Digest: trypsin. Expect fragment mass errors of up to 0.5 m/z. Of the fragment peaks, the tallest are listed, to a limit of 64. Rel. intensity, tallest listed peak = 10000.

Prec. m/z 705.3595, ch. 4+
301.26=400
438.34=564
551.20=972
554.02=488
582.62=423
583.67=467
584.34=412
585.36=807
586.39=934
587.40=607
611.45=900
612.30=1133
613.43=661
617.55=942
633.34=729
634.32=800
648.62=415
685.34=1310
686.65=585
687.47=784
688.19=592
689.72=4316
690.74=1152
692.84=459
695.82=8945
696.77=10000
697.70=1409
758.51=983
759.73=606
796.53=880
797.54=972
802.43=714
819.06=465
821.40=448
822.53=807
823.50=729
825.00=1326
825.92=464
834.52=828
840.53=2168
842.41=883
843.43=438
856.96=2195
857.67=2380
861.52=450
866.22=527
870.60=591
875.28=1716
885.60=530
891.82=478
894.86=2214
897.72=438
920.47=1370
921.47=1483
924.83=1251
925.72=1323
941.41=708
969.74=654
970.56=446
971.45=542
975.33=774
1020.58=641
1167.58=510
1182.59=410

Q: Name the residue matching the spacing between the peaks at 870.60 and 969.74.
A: Here the gap is 99.14, a match for valine (V) with its residue mass of 99.07.

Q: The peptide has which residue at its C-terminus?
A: Lysine (K)

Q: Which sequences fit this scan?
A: HYEITLIVHPDQSSQVGTM[Oxidation]LDKYK
Probability: 99%
Other contenders: none in contention

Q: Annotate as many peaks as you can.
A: 438.34 y3; 971.45 y8; 856.96 y15(2+); 925.72 y16(2+); 617.55 y16(3+); 301.26 b2; 870.60 b7; 969.74 b8; 875.28 b15(2+); 924.83 b16(2+); 758.51 b13-H2O(2+); 842.41 a7; 970.56 b8 iso1